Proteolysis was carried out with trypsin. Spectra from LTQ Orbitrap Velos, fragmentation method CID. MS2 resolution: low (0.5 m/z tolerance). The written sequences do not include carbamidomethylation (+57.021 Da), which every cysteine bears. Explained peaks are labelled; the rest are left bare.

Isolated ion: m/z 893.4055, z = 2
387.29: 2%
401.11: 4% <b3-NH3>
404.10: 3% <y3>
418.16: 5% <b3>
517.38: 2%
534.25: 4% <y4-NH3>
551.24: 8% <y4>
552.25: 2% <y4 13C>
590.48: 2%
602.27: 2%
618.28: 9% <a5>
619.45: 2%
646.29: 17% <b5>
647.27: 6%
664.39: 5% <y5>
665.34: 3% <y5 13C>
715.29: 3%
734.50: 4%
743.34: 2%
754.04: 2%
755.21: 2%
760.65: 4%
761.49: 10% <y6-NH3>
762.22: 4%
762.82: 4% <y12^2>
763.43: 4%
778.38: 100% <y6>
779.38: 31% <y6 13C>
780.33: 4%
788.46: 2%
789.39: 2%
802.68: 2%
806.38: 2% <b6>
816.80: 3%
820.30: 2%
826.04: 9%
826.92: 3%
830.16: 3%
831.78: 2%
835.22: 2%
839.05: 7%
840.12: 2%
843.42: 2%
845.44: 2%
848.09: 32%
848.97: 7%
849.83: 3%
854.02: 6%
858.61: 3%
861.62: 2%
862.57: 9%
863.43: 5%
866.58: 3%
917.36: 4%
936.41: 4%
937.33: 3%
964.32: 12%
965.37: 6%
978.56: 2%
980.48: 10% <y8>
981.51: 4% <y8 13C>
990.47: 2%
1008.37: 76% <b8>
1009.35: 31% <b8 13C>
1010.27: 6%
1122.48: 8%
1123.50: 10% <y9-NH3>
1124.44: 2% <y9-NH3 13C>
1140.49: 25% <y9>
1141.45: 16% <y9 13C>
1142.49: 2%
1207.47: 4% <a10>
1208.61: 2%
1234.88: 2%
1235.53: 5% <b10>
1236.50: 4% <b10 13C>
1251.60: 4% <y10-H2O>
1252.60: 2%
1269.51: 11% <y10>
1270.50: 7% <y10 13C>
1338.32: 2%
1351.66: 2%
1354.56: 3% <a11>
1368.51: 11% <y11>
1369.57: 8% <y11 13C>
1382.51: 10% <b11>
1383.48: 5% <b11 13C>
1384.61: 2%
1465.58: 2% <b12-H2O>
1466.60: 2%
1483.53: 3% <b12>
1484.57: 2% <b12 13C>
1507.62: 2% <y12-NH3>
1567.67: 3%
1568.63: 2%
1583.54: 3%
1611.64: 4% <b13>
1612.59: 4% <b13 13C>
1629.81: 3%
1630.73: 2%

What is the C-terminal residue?
Arginine, i.e. R.

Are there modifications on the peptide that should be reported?
No modifications to list.

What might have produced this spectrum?
TCRVECSDNLFTQR [very strong]